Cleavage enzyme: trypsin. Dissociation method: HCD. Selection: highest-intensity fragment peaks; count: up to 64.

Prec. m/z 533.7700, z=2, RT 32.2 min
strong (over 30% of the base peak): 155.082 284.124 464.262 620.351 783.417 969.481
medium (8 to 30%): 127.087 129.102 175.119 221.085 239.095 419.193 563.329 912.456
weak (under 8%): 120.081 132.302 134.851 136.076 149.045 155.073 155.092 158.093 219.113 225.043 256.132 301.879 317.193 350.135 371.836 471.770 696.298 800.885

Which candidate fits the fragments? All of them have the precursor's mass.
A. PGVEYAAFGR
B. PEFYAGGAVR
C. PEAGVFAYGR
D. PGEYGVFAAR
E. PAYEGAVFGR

Selected: D, PGEYGVFAAR.

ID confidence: almost certain, 99%
Peak annotations:
- imm F, 120.081
- a2, 127.087
- imm Y, 136.076
- b2, 155.082
- y1-NH3, 158.093
- y1, 175.119
- int(FA), 219.113
- a3, 256.132
- b3, 284.124
- y3, 317.193
- int(GEY), 350.135
- y4, 464.262
- y5, 563.329
- y6, 620.351
- y7, 783.417
- y8, 912.456
- y9, 969.481